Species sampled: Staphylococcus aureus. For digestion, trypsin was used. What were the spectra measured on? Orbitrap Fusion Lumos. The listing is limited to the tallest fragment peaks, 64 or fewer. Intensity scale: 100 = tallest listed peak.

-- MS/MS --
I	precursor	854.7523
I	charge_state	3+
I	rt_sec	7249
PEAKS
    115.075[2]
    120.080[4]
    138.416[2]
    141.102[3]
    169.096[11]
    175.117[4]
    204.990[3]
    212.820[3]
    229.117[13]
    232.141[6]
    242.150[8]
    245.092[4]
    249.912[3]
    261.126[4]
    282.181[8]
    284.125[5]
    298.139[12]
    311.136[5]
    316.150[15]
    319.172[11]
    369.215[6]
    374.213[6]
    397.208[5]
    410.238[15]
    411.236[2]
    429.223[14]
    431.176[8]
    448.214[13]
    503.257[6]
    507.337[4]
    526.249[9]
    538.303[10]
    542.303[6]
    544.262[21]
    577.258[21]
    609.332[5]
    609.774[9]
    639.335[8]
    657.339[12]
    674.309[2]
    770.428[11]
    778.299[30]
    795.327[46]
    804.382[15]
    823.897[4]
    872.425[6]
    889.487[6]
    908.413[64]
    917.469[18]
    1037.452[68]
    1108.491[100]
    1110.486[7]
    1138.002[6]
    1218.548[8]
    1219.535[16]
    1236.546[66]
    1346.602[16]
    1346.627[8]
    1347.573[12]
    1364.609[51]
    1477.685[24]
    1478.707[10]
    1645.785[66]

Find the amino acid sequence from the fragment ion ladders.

Converting the precursor at m/z 854.7523 (3+) to neutral mass gives 2561.235 Da.

y fragments, read from the C-terminus, starting with one water and one proton (19.018):
y1 175.117: +156.099 = R
y2 232.141: +57.024 = G
y3 319.172: +87.031 = S
y4 448.214: +129.042 = E
y5 577.258: +129.044 = E
y(n) 795.327: +218.069 = a gap that may be A + M(+15.99), or M + S (this step gives no order)
y(n) 908.413: +113.086 = L/I
y(n) 1037.452: +129.039 = E
y(n) 1108.491: +71.039 = A
y(n) 1236.546: +128.055 = Q
y(n) 1364.609: +128.063 = Q
y(n) 1477.685: +113.076 = L/I
y(n) 1645.785: +168.100 = a gap that may be A + P (this step gives no order)
From the last y ion to the intact peptide (MH+): 916.46 = a gap, not read here

b ladder, starting at 1.007 for a proton, read from the N-terminus:
b2 229.117: +228.110 = a gap that may be D + L/I, or E + V, or M + P (this step gives no order)
b3 316.150: +87.033 = S
b5 544.262: +228.112 = a gap that may be D + L/I, or E + V, or M + P (this step gives no order)
b6 657.339: +113.077 = L/I
b7 770.428: +113.089 = L/I
b8 917.469: +147.041 = M(+15.99)

Together the steps give <228.110>S<228.112>LLM[+15.9949]<168.100>LQQAEL<218.069>EESGR, with each open stretch written as its mass. Leu and Ile weigh the same, so both are written L.

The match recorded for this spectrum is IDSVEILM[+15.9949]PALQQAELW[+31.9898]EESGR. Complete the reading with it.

The gap of 228.110 is ID, calculated 228.111.
The gap of 228.112 is VE, calculated 228.111.
The gap of 168.100 is PA, calculated 168.090.
The gap of 218.069 is W[+31.9898], calculated 218.069.
The peptide's calculated mass is 2561.232 Da.

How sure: 0.90
Assignments: 175.117 = y1 +R, 232.141 = y2 +G, 319.172 = y3 +S, 448.214 = y4 +E, 577.258 = y5 +E, 795.327 = y6 +W[+31.9898], 908.413 = y7 +L, 1037.452 = y8 +E, 1108.491 = y9 +A, 1236.546 = y10 +Q, 1364.609 = y11 +Q, 1477.685 = y12 +L, 1645.785 = y14 +PA, 229.117 = b2 +ID, 316.150 = b3 +S, 544.262 = b5 +VE, 657.339 = b6 +I, 770.428 = b7 +L, 917.469 = b8 +M[+15.9949], 778.299 = y6-17, 1218.548 = y10-18, 1219.535 = y10-17, 609.774 = y10-18^2+, 1346.602 = y11-18, 1347.573 = y11-17, 298.139 = b3-18, 397.208 = b4-18, 526.249 = b5-18, 639.335 = b6-18, 141.102 = internal-PA-28, 169.096 = internal-PA, 242.150 = internal-LQ, 261.126 = internal-LM[+15.9949], 282.181 = internal-PAL, 374.213 = internal-ILM[+15.9949], 410.238 = internal-PALQ, 431.176 = internal-DSVE, 609.332 = internal-PALQQA